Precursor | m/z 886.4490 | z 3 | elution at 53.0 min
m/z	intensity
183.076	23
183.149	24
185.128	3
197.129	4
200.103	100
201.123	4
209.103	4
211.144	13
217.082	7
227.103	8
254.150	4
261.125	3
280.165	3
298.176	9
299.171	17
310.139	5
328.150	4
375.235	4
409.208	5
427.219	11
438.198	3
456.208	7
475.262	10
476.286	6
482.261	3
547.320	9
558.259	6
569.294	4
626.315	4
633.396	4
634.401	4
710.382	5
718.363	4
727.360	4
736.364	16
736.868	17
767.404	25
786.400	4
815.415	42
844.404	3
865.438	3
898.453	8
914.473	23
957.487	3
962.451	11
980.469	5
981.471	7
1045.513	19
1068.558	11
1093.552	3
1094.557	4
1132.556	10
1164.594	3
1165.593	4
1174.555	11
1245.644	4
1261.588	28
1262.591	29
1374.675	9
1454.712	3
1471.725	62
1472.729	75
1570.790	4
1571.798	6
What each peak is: 185.13 is b(2), 475.26 is y(5), 718.36 is y(7), 815.42 is y(8), 844.40 is b(9), 898.45 is y(17)-H2O++, 957.49 is b(10), 962.45 is y(9), 1068.56 is y(11)-CH4SO, 1132.56 is y(11), 1245.64 is y(12)
Putative peptide: LADDTASIGLPETQLGIM(+15.99)PGWGGSVR
Estimated confidence: very likely, 85%
Modified residues: oxidation on M18; Molecular formula: C115H185N31O39S; Calculated monoisotopic mass: 2656.3167 Da; Error: +3.2 ppm; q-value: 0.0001; Protein: Fatty acid oxidation complex subunit alpha (fadB, B6EGU2); Location: 128-153; Species: Aliivibrio salmonicida; Measured neutral mass: 2656.325 Da; Order not shown by the fragments: L1-A2, D3-G9, P11-Q14, G16-I17, G20-W21, G22-R26

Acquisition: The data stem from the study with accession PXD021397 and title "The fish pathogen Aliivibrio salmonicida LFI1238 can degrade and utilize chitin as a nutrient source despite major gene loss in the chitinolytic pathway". The analysed material came from Aliivibrio salmonicida LFI1238. Sample details: strain: LFI1238; medium: minimal medium with 1% beta-chitin as sole carbon source; time: mid-exponential phase. Digestion of the proteins employed trypsin. Peptides were fragmented with HCD and the spectra were recorded on Q Exactive.